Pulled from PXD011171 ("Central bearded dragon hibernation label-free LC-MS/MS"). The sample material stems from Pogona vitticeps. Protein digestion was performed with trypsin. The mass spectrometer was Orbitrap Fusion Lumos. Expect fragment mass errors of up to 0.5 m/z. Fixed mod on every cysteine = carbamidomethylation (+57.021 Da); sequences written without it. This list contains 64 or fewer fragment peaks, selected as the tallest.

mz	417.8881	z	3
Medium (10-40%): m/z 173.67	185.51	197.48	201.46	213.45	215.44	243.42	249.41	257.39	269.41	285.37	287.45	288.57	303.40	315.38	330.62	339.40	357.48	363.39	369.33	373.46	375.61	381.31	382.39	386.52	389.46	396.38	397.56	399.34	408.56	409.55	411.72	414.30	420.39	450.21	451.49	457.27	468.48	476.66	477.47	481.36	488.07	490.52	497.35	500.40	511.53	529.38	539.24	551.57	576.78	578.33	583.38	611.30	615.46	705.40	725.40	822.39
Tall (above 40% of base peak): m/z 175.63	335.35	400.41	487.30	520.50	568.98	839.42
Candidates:
1. VLSLNFKDCR	very high
Modifications: only the fixed ones
Precursor mass error: -1.3 ppm
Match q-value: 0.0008
From protein: Ras GTPase-activating protein-binding protein 1 isoform X1 (G3BP1, A0A6J0V766)
Location: 65-74
Organism: Pogona vitticeps
Peak annotations: 335.35: y2, 363.39: y5^2, 420.39: y6^2, 450.21: y3, 520.50: y8^2, 539.24: b9^2, 576.78: y9^2, 578.33: y4, 725.40: y5, 839.42: y6